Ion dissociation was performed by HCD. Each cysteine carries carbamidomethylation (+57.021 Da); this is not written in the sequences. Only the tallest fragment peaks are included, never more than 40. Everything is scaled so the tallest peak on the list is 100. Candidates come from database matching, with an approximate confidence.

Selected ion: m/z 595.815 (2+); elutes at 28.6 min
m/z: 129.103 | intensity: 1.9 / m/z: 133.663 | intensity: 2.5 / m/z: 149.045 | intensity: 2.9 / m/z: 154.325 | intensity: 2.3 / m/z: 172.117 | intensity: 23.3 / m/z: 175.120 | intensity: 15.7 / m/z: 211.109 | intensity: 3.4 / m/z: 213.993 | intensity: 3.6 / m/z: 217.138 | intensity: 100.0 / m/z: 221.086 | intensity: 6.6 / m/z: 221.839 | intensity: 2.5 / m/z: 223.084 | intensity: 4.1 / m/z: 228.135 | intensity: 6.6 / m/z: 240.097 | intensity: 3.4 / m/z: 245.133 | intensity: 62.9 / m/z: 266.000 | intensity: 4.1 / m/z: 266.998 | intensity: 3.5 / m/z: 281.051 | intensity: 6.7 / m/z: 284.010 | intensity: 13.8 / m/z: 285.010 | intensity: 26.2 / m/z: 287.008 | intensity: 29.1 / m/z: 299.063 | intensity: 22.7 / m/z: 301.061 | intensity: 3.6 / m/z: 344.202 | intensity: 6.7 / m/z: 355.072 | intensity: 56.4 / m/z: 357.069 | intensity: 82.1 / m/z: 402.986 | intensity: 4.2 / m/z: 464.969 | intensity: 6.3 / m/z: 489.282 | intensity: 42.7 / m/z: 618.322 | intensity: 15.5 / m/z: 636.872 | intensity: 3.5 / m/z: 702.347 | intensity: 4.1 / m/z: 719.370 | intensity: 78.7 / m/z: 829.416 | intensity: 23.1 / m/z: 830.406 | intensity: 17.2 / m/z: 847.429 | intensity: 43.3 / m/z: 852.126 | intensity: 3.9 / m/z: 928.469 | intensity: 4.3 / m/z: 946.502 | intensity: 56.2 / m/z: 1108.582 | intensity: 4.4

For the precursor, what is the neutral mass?
1189.615 Da, the result of (m/z minus 1.00728) times 2.

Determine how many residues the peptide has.
10 amino acid residues.

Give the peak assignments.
{"y1": 175.120, "y4": 489.282, "y5": 618.322, "y6": 719.370, "y7": 847.429, "y8": 946.502, "b2": 245.133, "b3": 344.202, "b6": 702.347, "y7-H2O": 829.416, "y7-NH3": 830.406, "a2": 217.138, "int(VQ)": 228.135}

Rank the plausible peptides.
MLVQTEGKER (prob. 0.99)

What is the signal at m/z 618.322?
Identity of m/z 618.322: y5 - the last 5 residues (EGKER), charge 1+.

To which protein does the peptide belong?
Probable bifunctional dTTP/UTP pyrophosphatase/methyltransferase protein (ASMTL, O95671), residues 576 to 585.

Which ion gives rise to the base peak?
m/z 217.138: a2, the first 2 residues (ML), charge 1+, minus CO.

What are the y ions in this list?
y1, y4, y5, y6, y7 and y8.